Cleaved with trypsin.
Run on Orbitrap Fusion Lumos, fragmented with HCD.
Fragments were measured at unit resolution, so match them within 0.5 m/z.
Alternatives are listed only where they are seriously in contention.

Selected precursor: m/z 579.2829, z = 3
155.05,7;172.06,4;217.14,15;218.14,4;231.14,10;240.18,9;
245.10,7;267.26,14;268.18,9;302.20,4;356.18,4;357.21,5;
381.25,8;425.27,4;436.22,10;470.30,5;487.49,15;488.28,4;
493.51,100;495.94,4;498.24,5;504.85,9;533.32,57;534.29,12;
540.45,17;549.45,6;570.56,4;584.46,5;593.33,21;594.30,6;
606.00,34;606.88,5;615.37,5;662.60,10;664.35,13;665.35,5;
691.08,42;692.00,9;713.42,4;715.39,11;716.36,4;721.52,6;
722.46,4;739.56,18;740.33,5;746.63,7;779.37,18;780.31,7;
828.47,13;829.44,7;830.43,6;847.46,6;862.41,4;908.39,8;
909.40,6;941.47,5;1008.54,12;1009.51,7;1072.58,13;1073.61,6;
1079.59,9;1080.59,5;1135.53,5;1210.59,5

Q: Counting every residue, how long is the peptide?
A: Peptide length = 15 residues.

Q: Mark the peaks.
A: 533.32 y5, 593.33 b10-H2O²⁺, 779.37 y7, 217.14 a2, 267.26 y5²⁺, 664.35 y6, 828.47 b7, 1072.58 b9, 534.29 y5 13C, 715.39 b6, 436.22 y4, 381.25 y7-H2O²⁺, 908.39 y8, 746.63 y13²⁺, 829.44 b7 13C, 780.31 y7 13C, 1073.61 b9 13C, 1135.53 y10, 665.35 y6 13C, 716.36 b6 13C

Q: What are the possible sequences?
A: MLDKLNIEDMPSSSR
Estimated confidence: 99%
Close rivals: n/a

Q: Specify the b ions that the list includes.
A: b6, b7 and b9.

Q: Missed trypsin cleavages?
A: It contains 1, located after K4.

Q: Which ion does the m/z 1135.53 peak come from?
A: That's y10 at m/z 1135.53, in other words the last 10 residues (NIEDMPSSSR), charge 1+.

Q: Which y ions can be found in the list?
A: y4, y5, y6, y7, y8, y10 and y13.